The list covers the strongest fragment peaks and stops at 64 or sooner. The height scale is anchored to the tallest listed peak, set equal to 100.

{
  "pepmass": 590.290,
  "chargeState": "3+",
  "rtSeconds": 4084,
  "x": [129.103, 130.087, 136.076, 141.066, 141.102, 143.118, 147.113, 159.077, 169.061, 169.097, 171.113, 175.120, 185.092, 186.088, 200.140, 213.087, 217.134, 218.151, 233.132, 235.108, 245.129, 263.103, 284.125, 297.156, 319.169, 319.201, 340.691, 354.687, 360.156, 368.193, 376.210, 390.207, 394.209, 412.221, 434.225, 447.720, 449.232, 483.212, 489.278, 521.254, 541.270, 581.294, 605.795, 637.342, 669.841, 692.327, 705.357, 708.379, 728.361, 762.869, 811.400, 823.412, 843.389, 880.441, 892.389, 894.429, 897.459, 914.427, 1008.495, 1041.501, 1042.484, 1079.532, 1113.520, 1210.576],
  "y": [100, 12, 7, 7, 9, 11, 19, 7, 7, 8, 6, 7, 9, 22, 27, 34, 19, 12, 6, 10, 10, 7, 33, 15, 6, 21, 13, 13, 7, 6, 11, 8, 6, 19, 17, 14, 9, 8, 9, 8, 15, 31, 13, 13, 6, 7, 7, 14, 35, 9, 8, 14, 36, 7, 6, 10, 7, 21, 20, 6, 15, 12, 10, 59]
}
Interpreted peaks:
- 147.113: y1
- 218.151: y2
- 319.201: y3
- 434.225: y4
- 581.294: y5
- 728.361: y6
- 843.389: y7
- 914.427: y8
- 1042.484: y10
- 1113.520: y11
- 1210.576: y12
- 605.795: y12(2+)
- 669.841: y13(2+)
- 705.357: y14(2+)
- 762.869: y15(2+)
- 811.400: y16(2+)
- 541.270: y16(3+)
- 245.129: b2
- 360.156: b3
- 1041.501: b11
- 521.254: b11(2+)
- 129.103: y1-18
- 130.087: y1-17
- 200.140: y2-18
- 217.134: a2
- 141.102: internal PA-28
- 169.097: internal PA
- 185.092: internal PD-28
- 213.087: internal PD
- 235.108: internal DF-28
- 263.103: internal DF
- 284.125: internal PDA
- 297.156: internal PAGA
- 368.193: internal PAGAA
- 412.221: internal PDAK
First choice: FPDAKPAGAADFFDTAK (secure)
Monoisotopic mass: 1767.8468 Da
Matched intensity: 70%
Bonds covered: 15 of 16
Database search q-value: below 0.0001
Protein match: Extracellular solute-binding protein, family 1 (Pden_2152, A1B400)
Order not fixed by the main ion series: G8-A9

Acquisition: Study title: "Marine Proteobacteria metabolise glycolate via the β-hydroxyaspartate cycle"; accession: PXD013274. organism=Paracoccus denitrificans PD1222. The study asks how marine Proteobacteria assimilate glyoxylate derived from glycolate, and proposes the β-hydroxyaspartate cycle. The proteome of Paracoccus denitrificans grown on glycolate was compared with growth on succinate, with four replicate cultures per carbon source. The protease used was trypsin. MS/MS acquired on Q Exactive.